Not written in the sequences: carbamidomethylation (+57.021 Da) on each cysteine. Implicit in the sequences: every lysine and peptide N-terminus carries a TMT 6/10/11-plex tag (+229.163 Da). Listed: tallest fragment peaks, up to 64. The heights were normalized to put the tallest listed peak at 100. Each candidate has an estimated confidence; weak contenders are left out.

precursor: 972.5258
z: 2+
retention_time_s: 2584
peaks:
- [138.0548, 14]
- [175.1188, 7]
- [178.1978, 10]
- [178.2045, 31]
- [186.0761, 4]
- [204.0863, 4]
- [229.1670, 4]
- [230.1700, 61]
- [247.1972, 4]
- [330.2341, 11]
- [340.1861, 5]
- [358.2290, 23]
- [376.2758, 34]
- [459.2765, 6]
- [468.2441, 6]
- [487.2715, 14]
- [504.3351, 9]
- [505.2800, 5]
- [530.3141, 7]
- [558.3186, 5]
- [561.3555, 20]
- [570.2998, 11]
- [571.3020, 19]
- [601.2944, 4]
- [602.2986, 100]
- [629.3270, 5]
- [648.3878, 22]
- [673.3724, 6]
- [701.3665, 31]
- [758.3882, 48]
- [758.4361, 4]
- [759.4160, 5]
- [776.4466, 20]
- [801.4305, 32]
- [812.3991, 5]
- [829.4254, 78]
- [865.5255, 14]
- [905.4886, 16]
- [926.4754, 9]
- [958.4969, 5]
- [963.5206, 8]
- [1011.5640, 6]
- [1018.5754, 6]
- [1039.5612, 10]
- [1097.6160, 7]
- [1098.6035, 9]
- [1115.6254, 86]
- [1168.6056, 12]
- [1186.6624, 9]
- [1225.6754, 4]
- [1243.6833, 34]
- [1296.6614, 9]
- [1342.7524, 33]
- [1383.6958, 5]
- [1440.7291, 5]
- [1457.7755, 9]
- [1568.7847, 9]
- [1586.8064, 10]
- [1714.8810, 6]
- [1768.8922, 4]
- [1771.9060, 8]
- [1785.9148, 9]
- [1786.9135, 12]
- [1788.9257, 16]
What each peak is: y1 +K 376.2758; y2 +Q 504.3351; y3 +G 561.3555; y4 +S 648.3878; y5 +Q 776.4466; y6 +E 905.4886; y7 +L 1018.5754; y8 +P 1115.6254; y8^2 558.3186; y9 +A 1186.6624; y10 +G 1243.6833; y11 +V 1342.7524; y12 +D 1457.7755; b1 +Q 358.2290; b2 +E 487.2715; b3 +D 602.2986; b4 +V 701.3665; b5 +G 758.3882; b6 +A 829.4254; b7 +P 926.4754; b8 +L 1039.5612; b9 +E 1168.6056; b10 +Q 1296.6614; b11 +S 1383.6958; b12 +G 1440.7291; b13 +Q 1568.7847; y5-H2O 758.4361; y5-NH3 759.4160; y8-H2O 1097.6160; y8-NH3 1098.6035; y10-H2O 1225.6754; b6-NH3 812.3991; a1 330.2341; a2 459.2765; a4 673.3724; a6 801.4305; a8 1011.5640; precursor-H2O^2 963.5206; internal PLE 340.1861; internal PLEQ 468.2441; whole tag 230.1700
Top candidate: QEDVGAPLEQSGQK
ID confidence: secure
Modifications: only the fixed ones | Monoisotopic mass: 1943.0366 Da | Error: +0.2 ppm | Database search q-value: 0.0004 | Protein's organism: Mus musculus | Precursor neutral mass: 1943.037 Da | Order not shown by the fragments: none

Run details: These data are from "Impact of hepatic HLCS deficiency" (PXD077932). The sample was taken from Mus musculus. The digesting enzyme was trypsin. The spectra come from Orbitrap Fusion Lumos, and fragmentation was by HCD.